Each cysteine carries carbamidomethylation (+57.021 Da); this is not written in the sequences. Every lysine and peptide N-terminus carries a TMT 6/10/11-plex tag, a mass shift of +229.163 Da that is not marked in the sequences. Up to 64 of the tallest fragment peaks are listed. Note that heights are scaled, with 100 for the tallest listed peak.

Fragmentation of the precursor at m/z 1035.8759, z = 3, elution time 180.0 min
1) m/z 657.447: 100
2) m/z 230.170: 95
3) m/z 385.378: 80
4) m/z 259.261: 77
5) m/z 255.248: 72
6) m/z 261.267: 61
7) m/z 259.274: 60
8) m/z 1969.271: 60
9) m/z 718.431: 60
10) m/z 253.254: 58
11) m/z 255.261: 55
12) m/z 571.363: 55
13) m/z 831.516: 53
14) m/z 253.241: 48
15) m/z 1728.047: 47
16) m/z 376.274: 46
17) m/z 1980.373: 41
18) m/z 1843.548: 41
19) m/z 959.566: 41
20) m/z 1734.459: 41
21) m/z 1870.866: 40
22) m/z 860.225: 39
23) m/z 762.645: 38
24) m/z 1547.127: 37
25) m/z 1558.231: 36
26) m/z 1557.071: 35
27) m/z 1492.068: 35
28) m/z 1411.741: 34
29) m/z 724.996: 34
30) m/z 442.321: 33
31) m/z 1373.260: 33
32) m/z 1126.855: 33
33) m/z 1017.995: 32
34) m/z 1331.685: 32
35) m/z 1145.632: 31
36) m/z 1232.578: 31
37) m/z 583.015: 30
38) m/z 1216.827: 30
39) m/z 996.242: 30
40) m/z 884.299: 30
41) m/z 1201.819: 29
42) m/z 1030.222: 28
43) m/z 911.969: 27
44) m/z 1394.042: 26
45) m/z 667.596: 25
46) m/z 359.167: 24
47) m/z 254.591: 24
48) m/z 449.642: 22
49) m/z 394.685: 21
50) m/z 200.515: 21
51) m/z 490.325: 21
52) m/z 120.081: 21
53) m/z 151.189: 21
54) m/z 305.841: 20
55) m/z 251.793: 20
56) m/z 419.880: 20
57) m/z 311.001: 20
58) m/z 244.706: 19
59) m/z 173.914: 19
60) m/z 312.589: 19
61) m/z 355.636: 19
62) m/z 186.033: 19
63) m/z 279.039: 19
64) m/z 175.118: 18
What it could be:
- IVEFLQGEGEVSAMTGDGVNDAPALK	0.90
Elemental formula: C130[13C]8H223N31[15N]2O45S
Calculated mass: 3104.6106 Da
Precursor error: -1.5 ppm
Protein: Calcium-transporting ATPase (MGAL_10B034809, A0A8B6G4E0)
Location: 687-712
Taxon: Mytilus galloprovincialis
Residues whose order the peaks leave open: I1-V2, G7-E8, G9-A22, P23-L25
Marked peaks: 376.274 y1; 657.447 y4; 442.321 b2; 571.363 b3; 718.431 b4; 831.516 b5; 959.566 b6; 1145.632 b8; 120.081 Imm-F; 230.170 cleaved tag

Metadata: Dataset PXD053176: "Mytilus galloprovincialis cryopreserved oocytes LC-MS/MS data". The sample was sourced from Mytilus galloprovincialis. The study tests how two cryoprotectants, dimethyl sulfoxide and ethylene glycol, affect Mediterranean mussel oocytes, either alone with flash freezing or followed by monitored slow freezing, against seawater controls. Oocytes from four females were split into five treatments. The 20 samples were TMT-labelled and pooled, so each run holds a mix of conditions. Conditions of this sample: material: oocytes; multiplexed conditions: seawater control, DMSO 1.5 M, ethylene glycol 1.5 M, each cryoprotectant with flash freezing or monitored slow freezing; fraction: 5. Cleaved with trypsin. MS used: LTQ Orbitrap Elite.